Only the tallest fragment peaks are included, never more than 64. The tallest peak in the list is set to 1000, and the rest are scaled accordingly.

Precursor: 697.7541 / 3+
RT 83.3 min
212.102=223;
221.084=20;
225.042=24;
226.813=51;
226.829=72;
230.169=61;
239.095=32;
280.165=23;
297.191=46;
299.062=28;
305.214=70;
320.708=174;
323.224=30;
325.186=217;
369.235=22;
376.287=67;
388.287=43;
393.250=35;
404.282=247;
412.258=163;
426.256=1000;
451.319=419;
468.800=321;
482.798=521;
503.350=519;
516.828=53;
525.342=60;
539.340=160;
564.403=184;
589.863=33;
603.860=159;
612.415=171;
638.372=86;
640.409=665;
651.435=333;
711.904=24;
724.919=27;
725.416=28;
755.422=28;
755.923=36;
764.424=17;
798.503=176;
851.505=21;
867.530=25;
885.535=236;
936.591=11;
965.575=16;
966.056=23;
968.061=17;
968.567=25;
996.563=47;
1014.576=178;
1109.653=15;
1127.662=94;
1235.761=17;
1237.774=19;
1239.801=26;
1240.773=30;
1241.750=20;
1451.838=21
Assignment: [TMTpro]-VVHPNLLESFSLK[TMTpro], 0.99
Formula: C85[13C]14H161N19[15N]4O25; Theoretical neutral mass: 2090.2385 Da; Precursor mass error: +0.9 ppm; Bond coverage: 12 of 12; Taxon: Bdellovibrio bacteriovorus; Neutral mass: 2090.240 Da; Order taken from the database: none
What each peak is:
451.319 y1
564.403 y2
651.435 y3
798.503 y4
885.535 y5
1014.576 y6
1127.662 y7
1451.838 y10
404.282 b1
503.350 b2
640.409 b3
320.708 b3++
369.235 b4++
851.505 b5
426.256 b5++
482.798 b6++
539.340 b7++
603.860 b8++
764.424 b11++
867.530 y5-H2O
996.563 y6-H2O
1109.653 y7-H2O
638.372 b9-H2O++
711.904 b10-H2O++
755.422 b11-H2O++
376.287 a1
612.415 a3
212.102 internal-PN
325.186 internal-PNL
305.214 intact tag
755.923 b11-H2O++ M+1

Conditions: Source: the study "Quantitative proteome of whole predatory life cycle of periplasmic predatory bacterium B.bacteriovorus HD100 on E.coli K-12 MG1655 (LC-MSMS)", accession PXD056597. Derived from Bdellovibrio bacteriovorus HD100. Experimental condition: strain: HD100 and K-12 MG1655; material: cell pellet; genotype: wild type; medium: Ca/HEPES buffer. Proteins were proteolysed with trypsin. Measured on Orbitrap Fusion Lumos.